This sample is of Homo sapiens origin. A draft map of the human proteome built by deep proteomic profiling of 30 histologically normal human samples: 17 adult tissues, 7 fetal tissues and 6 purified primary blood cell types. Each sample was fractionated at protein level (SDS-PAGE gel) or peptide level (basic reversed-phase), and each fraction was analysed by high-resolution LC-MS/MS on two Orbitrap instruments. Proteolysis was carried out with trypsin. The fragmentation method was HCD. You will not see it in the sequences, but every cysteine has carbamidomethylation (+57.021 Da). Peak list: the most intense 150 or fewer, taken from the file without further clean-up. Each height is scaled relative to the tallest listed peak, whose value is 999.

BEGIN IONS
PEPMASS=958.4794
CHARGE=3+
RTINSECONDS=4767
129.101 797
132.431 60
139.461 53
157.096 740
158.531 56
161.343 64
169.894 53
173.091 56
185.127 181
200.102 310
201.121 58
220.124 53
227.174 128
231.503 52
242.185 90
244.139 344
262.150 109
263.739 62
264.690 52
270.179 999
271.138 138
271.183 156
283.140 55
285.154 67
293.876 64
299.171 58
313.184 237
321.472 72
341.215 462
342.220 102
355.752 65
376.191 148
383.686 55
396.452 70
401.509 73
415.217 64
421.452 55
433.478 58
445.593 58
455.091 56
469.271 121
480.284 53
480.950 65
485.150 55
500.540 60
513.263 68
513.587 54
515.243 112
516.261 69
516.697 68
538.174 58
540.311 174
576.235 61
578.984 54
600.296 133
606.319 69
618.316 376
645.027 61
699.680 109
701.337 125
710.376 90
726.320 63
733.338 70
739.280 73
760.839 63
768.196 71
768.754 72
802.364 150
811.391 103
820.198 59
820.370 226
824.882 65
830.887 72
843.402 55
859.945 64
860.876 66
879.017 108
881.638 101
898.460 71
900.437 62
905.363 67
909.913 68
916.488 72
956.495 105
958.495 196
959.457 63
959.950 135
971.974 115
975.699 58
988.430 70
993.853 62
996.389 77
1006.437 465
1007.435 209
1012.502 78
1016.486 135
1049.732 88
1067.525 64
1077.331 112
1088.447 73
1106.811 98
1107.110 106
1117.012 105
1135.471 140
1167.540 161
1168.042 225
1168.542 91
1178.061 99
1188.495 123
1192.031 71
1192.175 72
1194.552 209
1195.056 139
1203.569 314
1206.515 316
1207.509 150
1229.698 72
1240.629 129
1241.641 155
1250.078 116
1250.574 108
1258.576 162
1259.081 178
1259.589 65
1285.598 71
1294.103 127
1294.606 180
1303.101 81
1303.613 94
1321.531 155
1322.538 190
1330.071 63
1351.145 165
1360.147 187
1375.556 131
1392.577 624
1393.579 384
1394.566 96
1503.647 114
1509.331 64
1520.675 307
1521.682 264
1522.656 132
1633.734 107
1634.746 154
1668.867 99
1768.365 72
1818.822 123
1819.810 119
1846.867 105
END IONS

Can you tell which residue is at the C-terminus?
Residue: arginine (R).

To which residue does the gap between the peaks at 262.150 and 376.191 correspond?
Gap 114.041: asparagine (N), residue mass 114.043.

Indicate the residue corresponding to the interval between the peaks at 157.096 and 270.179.
For a gap of 113.083, the match is leucine or isoleucine (L/I), with residue mass 113.084.

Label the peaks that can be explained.
129.101 → a1
157.096 → b1
173.091 → int. AT
185.127 → int. LA
200.102 → int. AQ
242.185 → a2
244.139 → y2-H2O
262.150 → y2
270.179 → b2
271.138 → int. AQA
271.183 → b2 13C
285.154 → int. VNA
299.171 → int. NAI
313.184 → int. LAQ
341.215 → b3
342.220 → b3 13C
376.191 → y3
415.217 → int. SDLV
469.271 → b4
540.311 → b5
600.296 → y5-H2O
618.316 → y5
710.376 → b7-H2O
733.338 → y6
760.839 → y14++
802.364 → y7-H2O
820.370 → y7
843.402 → b8
909.913 → y17++
956.495 → b9
988.430 → y9-H2O
1006.437 → y9
1007.435 → y9 13C
1117.012 → y21++
1135.471 → y10
1167.540 → y22++
1168.042 → y22++ 13C
1168.542 → y22++ 13C2
1188.495 → y11-H2O
1194.552 → y23-NH3++
1195.056 → y23-NH3++ 13C
1206.515 → y11
1207.509 → y11 13C
1240.629 → b12
1241.641 → b12 13C
1258.576 → y24-NH3++
1259.081 → y24-NH3++ 13C
1259.589 → y24-NH3++ 13C2
1294.103 → y25-NH3++
1294.606 → y25-NH3++ 13C
1321.531 → y12
1322.538 → y12 13C
1375.556 → y13-NH3
1392.577 → y13
1393.579 → y13 13C
1503.647 → y14-NH3
1520.675 → y14
1521.682 → y14 13C
1633.734 → y15
1634.746 → y15 13C
1818.822 → y17
1819.810 → y17 13C

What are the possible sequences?
  (carb)-ILAQATSDLVNAIKADAEGESDLENSR | 0.99

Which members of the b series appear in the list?
b1, b2, b3, b4, b5, b8, b9 and b12.

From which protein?
Talin-1 (TLN1, Q9Y490), residues 828 to 854.

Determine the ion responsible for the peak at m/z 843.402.
The annotation at m/z 843.402 is b8, which stands for the first 8 residues (ILAQATSD), charge 1+.

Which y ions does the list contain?
y2, y3, y5, y6, y7, y9, y10, y11, y12, y13, y14, y15, y17, y21 and y22.